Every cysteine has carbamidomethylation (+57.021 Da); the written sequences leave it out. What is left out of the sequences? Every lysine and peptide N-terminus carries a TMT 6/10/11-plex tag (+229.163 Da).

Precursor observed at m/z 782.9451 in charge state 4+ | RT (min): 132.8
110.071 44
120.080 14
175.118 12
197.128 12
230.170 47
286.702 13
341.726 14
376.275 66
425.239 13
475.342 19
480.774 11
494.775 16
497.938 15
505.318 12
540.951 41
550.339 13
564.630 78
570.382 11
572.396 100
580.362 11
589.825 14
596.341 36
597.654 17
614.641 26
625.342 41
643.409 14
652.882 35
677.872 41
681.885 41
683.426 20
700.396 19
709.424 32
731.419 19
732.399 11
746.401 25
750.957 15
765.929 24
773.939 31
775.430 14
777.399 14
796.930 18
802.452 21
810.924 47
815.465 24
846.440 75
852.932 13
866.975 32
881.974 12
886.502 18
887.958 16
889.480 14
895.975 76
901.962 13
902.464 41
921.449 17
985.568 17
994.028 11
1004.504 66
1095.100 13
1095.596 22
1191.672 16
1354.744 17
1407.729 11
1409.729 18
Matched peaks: y1 376.275; y2 475.342; y3 572.396; y3^2 286.702; b6 1191.672; b6^2 596.341; b7 1354.744; b7^2 677.872; b8^2 746.401; b8^3 497.938; b9^2 810.924; b9^3 540.951; b10^2 846.440; b10^3 564.630; b11^2 895.975; b11^3 597.654; b13^2 994.028; y4-NH3 683.426; VP internal 197.128; PVLD internal 425.239; imm H 110.071; imm F 120.080; tag ion 230.170
Best hit: KDNDFIYHEAVPVLDTLQPVK (confidence 0.99)
Modified residues: only the fixed ones
Calculated mass: 3127.7526 Da
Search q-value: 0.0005
Observed mass: 3127.751 Da
Residues the ladder does not order: K1-I6, P12-V13, L14-Q18

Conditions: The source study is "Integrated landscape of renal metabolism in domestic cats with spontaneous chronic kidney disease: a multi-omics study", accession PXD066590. Material from Felis catus was analysed. The sample: material: kidney medulla. Proteins were cut into peptides with trypsin. Tandem mass spectra were obtained on Orbitrap Fusion Lumos.